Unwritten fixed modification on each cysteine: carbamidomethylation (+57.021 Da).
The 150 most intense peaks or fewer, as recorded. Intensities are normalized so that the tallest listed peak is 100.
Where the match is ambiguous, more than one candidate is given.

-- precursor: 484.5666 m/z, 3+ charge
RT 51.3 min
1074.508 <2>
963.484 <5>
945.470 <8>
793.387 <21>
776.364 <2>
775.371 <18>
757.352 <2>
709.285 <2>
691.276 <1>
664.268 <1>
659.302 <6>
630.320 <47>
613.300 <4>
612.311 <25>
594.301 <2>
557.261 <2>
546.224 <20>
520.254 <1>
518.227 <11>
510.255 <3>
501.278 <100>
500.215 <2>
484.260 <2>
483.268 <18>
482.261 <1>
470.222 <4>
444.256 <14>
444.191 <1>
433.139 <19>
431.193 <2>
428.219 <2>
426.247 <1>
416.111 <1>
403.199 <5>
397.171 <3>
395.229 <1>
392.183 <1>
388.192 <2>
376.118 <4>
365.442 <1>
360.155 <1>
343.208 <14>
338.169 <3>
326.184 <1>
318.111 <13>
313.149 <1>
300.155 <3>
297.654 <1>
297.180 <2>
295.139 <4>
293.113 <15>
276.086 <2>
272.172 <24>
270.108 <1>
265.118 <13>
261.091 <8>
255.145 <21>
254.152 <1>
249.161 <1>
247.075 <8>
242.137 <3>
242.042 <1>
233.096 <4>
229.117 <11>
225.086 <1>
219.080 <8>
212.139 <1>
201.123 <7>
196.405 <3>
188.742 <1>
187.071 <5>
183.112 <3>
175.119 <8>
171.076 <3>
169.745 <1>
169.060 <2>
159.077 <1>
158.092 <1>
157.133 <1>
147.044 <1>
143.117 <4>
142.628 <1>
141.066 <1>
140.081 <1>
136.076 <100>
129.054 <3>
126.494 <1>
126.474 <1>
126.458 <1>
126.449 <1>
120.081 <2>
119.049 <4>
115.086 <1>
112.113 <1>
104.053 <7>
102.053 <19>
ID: IDMEGIYEGTAPR
Assignment confidence: very high, 99%
Chemical formula: C62H98N16O22S | Calculated mass: 1450.6762 Da | Precursor mass error: +1.2 ppm | Matched intensity: 82% | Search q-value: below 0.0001 | From protein: Coronin (SMACR_02227, A0A8S8ZN49) | Location: 392-404 | Observed mass: 1450.678 Da | Order not fixed by the main ion series: I1-D2
Fragment ions:
- 136.076: imm. Y
- 501.278: y5
- 630.320: y6
- 612.311: y6-H2O
- 272.172: y2
- 793.387: y7
- 255.145: y2-NH3
- 546.224: b5
- 433.139: DMEG internal
- 775.371: y7-H2O
- 293.113: YE internal
- 444.256: y4
- 343.208: y3
- 265.118: YE-CO internal
- 318.111: MEG internal
- 229.117: b2
- 518.227: a5
- 261.091: ME internal
- 219.080: DM-CO internal
- 247.075: DM internal
- 945.470: y9-H2O
- 175.119: y1
- 104.053: imm. M
- 201.123: a2
- 659.302: b6
- 187.071: EG internal
- 963.484: y9
- 613.300: y6-NH3
- 233.096: ME-CO internal
- 376.118: DME internal
- 300.155: EGI internal
- 242.137: y5-H2O++
- 776.364: y7-NH3
- 1074.508: y10-H2O
- 431.193: MEGI internal
- 169.060: EG-H2O internal
- 388.192: y7-H2O++
- 326.184: y3-NH3
- 360.155: b3
- 426.247: y4-H2O
- 159.077: GT internal
- 158.092: y1-NH3
- 141.066: GT-H2O internal

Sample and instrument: The sample material stems from Sordaria macrospora. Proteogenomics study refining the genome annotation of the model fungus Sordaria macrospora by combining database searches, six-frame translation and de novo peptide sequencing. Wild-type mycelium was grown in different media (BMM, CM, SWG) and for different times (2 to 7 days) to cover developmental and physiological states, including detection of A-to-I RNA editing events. The sample: strain: R19027 (wild type); genotype: wild type; genome: PRJNA391581; material: mycelium; time: 7 days; medium: BMM liquid medium; method: trypsin digestion, pH 8. The digest was prepared with trypsin.